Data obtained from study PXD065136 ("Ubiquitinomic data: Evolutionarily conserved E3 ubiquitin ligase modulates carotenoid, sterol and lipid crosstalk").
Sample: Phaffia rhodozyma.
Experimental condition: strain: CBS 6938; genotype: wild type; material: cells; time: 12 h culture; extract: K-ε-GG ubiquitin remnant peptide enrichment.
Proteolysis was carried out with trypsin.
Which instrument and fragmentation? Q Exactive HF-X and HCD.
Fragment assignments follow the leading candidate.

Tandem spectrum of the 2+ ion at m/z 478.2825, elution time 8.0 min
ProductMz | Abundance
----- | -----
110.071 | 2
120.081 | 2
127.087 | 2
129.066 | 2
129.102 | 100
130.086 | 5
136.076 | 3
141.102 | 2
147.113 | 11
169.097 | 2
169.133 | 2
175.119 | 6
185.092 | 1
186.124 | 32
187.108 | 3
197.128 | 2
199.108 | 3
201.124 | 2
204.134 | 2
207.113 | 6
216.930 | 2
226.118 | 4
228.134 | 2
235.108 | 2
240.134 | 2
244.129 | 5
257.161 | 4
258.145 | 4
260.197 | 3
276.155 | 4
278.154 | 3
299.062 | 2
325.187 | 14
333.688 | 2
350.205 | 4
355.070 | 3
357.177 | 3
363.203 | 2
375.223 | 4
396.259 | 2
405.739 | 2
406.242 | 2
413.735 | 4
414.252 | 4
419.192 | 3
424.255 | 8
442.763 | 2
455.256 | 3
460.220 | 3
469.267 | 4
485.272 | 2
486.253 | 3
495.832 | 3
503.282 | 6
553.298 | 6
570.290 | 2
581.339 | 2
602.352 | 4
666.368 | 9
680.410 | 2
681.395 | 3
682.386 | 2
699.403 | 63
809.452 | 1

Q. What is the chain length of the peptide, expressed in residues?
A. It contains 9 residues.

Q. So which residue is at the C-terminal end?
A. K, that is, lysine.

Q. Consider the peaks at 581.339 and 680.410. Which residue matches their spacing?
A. The spacing of 99.071 matches valine (V), whose residue mass is 99.068.

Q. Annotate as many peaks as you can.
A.
b2 129.07
y1-H2O 129.10
y1-NH3 130.09
y1 147.11
b4-NH3^2 169.10
b3-NH3 240.13
b3 257.16
y2-H2O 258.15
y2 276.16
internal PVQ 325.19
y6^2 350.21
internal QVE 357.18
y3 375.22
y7-NH3^2 405.74
y7-NH3^2 M+1 406.24
y7^2 414.25
internal PVQV 424.26
y8^2 442.76
y4-H2O 485.27
y4-NH3 486.25
y4 503.28
internal PVQVE 553.30
b6 581.34
y5 602.35
b7 680.41
y6-H2O 681.40
y6 699.40
b8 809.45

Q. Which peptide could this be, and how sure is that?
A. AGKPVQVEK
Estimated confidence: 0.99

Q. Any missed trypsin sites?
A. No missed cleavages.

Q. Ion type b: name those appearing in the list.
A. b2, b3, b6, b7 and b8.

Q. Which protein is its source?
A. ATP-citrate synthase (ACL1, A0A0K0NLA0), residues 104 to 112; the same sequence is also encoded elsewhere (other genes: 1).